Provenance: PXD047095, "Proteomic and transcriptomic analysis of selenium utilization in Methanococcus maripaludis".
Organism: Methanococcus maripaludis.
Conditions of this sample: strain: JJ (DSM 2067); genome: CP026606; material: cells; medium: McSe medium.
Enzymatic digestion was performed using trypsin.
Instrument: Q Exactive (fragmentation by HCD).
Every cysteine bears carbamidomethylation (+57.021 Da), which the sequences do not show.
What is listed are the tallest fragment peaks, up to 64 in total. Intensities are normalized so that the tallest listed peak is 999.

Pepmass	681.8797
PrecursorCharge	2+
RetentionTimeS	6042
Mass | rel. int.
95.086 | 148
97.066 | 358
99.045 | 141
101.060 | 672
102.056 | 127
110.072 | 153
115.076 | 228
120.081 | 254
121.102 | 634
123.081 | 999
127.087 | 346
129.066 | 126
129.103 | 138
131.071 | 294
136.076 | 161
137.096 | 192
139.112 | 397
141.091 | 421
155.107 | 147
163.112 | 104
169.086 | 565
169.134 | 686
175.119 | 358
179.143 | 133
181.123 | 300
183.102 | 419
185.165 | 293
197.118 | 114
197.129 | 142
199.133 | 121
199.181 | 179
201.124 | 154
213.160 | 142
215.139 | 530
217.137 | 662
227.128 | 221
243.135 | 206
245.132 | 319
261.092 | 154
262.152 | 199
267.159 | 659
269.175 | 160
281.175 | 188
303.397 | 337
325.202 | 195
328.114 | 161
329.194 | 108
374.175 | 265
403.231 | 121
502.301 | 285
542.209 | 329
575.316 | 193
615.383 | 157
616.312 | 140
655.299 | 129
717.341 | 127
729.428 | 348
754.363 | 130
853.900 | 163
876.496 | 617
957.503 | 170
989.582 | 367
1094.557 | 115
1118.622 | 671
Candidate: LMELFNIVVER, probability 99%
Elemental formula: C62H103N15O17S
Calculated mass: 1361.7377 Da
Error: +5.2 ppm
Explained intensity: 26%
Bond coverage: 8 of 10
Protein: Glutamate--tRNA ligase (glnS, A0A2L1CD21)
Location: 456-466
Taxon: Methanococcus maripaludis
Observed mass: 1361.745 Da
Order not fixed by the main ion series: L1-M2, V9-E10
Explained peaks:
175.119	y1
403.231	y3
502.301	y4
615.383	y5
729.428	y6
876.496	y7
989.582	y8
1118.622	y9
245.132	b2
374.175	b3
616.312	b5-H2O
217.137	a2
102.056	immonium E
120.081	immonium F